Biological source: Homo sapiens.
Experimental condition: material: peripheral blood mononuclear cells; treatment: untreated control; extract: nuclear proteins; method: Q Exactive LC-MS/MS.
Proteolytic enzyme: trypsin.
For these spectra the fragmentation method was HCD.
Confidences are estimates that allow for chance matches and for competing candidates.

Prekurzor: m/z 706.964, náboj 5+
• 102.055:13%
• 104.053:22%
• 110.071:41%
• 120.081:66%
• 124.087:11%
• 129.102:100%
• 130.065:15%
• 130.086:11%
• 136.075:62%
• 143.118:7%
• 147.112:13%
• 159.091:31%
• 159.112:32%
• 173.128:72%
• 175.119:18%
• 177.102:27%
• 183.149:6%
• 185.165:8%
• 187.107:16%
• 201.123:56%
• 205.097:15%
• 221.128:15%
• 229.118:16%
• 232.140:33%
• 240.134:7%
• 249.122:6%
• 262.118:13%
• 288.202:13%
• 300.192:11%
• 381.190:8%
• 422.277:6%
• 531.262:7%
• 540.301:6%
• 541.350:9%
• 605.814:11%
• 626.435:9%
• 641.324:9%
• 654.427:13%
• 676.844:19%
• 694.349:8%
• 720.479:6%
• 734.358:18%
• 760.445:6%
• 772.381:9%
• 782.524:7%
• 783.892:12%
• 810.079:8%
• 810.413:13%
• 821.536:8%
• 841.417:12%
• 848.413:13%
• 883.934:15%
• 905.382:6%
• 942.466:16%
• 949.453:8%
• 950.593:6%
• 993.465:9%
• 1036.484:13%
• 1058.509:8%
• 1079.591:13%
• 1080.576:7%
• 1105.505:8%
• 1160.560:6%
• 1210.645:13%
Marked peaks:
147.112 y1 +K
422.277 y3 +FK
720.479 y6 +GKI
821.536 y7 +T
1079.591 y9 +EE
540.301 y9++
1210.645 y10 +M
772.381 y20+++
810.079 y21+++ +L
201.123 b2 +SL
300.192 b3 +V
129.102 y1-H2O
130.086 y1-NH3
173.128 a2
531.262 internal LC(cam)EK
102.055 immonium E
104.053 immonium M
120.081 immonium F
810.413 y21+++ iso1
Suggested sequence: SLVEASSSGVSVLSLC(cam)EKGDAMIMEETGKIFKK, highly likely, 90%
Molecular formula: C151H256N38O52S3
Theoretical neutral mass: 3529.7718 Da
Intensity explained: 41%
Cleavages seen: 10 of 32
Protein's organism: Homo sapiens
Order not shown by the fragments: S1-L2, E4-V12, S14-I23, G28-I30, F31-K32